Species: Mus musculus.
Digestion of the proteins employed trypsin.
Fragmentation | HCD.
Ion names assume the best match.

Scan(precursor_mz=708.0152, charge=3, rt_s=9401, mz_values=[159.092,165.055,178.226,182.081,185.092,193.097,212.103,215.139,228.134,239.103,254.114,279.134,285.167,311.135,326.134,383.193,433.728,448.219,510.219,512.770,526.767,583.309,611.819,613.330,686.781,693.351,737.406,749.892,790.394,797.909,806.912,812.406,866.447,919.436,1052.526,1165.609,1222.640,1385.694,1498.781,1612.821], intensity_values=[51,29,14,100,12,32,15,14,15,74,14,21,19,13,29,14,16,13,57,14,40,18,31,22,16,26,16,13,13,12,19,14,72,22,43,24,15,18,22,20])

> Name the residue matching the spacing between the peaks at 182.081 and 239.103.
For a gap of 57.022, the match is glycine (G), with residue mass 57.021.

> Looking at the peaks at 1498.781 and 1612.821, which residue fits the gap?
The match is asparagine (N): gap 114.040, residue mass 114.043.

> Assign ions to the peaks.
y(1) +Y = 182.081, y(2) +G = 239.103, y(3) +S = 326.134, y(5) +PS = 510.219, b(2) +QR = 285.167, b(7) = 737.406, b(8) +E = 866.447, b(8)++ = 433.728, b(9) +W = 1052.526, b(9)++ = 526.767, b(10) +I = 1165.609, b(10)++ = 583.309, b(11) +G = 1222.640, b(11)++ = 611.819, b(12) +Y = 1385.694, b(12)++ = 693.351, b(13) +I = 1498.781, b(13)++ = 749.892, b(14) +N = 1612.821, b(14)++ = 806.912, b(14)-H2O++ = 797.909, int(PS) = 185.092, int(NP) = 212.103, int(IN) = 228.134, int(GYIN) = 448.219, imm W = 159.092

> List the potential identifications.
QRPGQGLEWIGYINPSSGY
ID confidence: secure, 99%

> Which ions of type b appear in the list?
b2, b7, b8, b9, b10, b11, b12, b13 and b14.

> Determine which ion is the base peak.
m/z 182.081, ion y(1), the last residue (Y), charge 1+.